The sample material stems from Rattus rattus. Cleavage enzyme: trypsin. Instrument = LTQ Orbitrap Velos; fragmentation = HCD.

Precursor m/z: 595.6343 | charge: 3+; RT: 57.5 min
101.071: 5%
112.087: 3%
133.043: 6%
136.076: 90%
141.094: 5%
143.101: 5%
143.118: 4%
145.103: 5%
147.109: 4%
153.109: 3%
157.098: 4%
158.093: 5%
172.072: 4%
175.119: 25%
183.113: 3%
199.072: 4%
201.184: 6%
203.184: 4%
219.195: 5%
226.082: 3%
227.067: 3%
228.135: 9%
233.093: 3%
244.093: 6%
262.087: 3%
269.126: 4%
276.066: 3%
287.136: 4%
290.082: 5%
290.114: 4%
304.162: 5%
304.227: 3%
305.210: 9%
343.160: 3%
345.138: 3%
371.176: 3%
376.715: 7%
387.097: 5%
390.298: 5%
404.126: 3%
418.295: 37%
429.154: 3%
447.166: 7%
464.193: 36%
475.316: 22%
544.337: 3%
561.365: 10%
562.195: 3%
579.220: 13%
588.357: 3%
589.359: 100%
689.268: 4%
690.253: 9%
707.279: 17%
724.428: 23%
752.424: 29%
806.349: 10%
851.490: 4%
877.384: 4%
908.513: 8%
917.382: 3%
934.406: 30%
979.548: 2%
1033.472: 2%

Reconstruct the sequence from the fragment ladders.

With m/z 595.6343 and charge 3+, the precursor has a neutral mass of 1783.881 Da.

y series, C-terminal residue first, counted from water plus a proton (19.018):
y1 175.119: +156.101 = R
y2 304.162: +129.043 = E
y3 464.193: +160.031 = C(+57.02)
y4 579.220: +115.027 = D
y5 707.279: +128.059 = Q
y6 806.349: +99.070 = V
y7 877.384: +71.035 = A
y8 934.406: +57.022 = G
y9 1033.472: +99.066 = V
Remainder from the last y ion to MH+: 751.42 = a stretch that the mass alone does not identify

Series: b; read from: N-terminus; start: a proton (1.007):
b1 418.295: +417.288 = L/I with the terminal +304.21
b2 475.316: +57.021 = G
b3 589.359: +114.043 = N
b4 752.424: +163.065 = Y
b5 851.490: +99.066 = V
b6 908.513: +57.023 = G
b7 979.548: +71.035 = A

Matched peptide: [+304.2054]-LGNYVGAVQDC[+57.0215]ER. Calculated mass: 1783.883 Da. The steps do not tell L from I, so the letters chosen there are not shown by the ladders.

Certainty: 99%
Ion assignments:
* 101.071 = Q immonium
* 112.087 = R-NH3 immonium
* 133.043 = C(cam) immonium
* 136.076 = Y immonium
* 157.098 = VG internal
* 158.093 = y1-NH3
* 172.072 = GN internal
* 175.119 = y1
* 228.135 = VQ internal
* 244.093 = QD internal
* 262.087 = C[+57.0215]E-CO internal
* 276.066 = DC[+57.0215] internal
* 287.136 = y2-NH3
* 290.082 = C[+57.0215]E internal
* 290.114 = y4++
* 304.162 = y2
* 305.210 = cleaved tag
* 343.160 = VQD internal
* 345.138 = y5-H2O++
* 390.298 = a1
* 404.126 = QDC[+57.0215] internal
* 418.295 = b1
* 447.166 = y3-NH3
* 464.193 = y3
* 475.316 = b2
* 561.365 = a3
* 562.195 = y4-NH3
* 579.220 = y4
* 589.359 = b3
* 689.268 = y5-H2O
* 690.253 = y5-NH3
* 707.279 = y5
* 724.428 = a4
* 752.424 = b4
* 806.349 = y6
* 851.490 = b5
* 877.384 = y7
* 908.513 = b6
* 917.382 = y8-NH3
* 934.406 = y8
* 979.548 = b7
* 1033.472 = y9